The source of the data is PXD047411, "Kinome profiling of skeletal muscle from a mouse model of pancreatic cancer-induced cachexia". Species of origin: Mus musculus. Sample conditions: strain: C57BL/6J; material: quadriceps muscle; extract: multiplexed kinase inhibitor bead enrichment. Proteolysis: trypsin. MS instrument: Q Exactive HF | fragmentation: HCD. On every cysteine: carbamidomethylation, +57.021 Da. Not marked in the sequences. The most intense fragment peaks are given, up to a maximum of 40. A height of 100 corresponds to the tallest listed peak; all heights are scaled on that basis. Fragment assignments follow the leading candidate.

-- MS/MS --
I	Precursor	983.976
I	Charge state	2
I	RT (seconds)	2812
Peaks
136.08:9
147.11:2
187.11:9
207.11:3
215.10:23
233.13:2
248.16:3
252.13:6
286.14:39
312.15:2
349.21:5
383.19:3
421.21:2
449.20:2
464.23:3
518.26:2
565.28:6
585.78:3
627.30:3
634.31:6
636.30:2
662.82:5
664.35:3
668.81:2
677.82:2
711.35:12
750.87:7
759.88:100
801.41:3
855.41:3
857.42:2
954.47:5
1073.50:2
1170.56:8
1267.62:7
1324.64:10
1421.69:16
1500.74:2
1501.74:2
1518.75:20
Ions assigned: {"y1 +K": 147.11, "y2 +T": 248.16, "y3 +T": 349.21, "y4 +D": 464.23, "y5 +T": 565.28, "y6 +V": 664.35, "y7 +H": 801.41, "y12": 1267.62, "y12(2+)": 634.31, "y13 +G": 1324.64, "y13(2+)": 662.82, "y14 +P": 1421.69, "y14(2+)": 711.35, "y15 +P": 1518.75, "y15(2+)": 759.88, "b2 +DV": 215.10, "b3 +A": 286.14, "b4 +Y": 449.20, "y15-H2O": 1500.74, "y15-H2O(2+)": 750.87, "a2": 187.11, "a4": 421.21, "PPG internal": 252.13, "immonium Y": 136.08, "y15-H2O+i": 1501.74}
Peptide candidates:
1. DVAYPPGPPSNAHVTDTTK [99%]
Modifications: none
Theoretical neutral mass: 1965.9432 Da
Backbone bonds with an ion: 13 of 18
Protein: Titin (Ttn, A2ASS6)
Position in protein: 22457-22475
Protein's organism: Mus musculus
Residues whose order the peaks leave open: D1-V2, P8-A12